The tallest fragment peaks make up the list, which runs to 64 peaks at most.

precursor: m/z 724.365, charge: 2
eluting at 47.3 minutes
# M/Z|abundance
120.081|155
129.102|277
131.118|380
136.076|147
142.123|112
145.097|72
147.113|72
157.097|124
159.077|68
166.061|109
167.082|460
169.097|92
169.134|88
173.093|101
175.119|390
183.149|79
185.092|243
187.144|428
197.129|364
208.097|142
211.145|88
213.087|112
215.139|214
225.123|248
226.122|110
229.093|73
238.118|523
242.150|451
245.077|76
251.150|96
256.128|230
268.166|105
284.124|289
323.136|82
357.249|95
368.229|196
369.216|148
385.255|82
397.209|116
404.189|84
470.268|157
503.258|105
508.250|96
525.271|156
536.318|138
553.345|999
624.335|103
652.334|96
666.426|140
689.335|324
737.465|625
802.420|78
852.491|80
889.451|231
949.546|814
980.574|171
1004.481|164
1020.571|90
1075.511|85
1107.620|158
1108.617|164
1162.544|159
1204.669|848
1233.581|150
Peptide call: ITASADSIWVNDR (99%)
Mods: none | Calculated monoisotopic mass: 1446.7103 Da | Cleavages seen: 10 of 12 | Termini: one end was not made by the enzyme
Peaks accounted for:
* 187.14 = a2
* 175.12 = y1
* 197.13 = b2-H2O
* 689.34 = y5
* 889.45 = y7
* 215.14 = b2
* 1004.48 = y8
* 1162.54 = y10
* 1233.58 = y11
* 503.26 = y4
* 268.17 = b3-H2O
* 1075.51 = y9
* 404.19 = y3
* 802.42 = y6

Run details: Conditions of this sample: material: conidial surface peptides (trypsin shaving); medium: potato dextrose agar. The sample was digested using trypsin. Instrument | Q Exactive HF.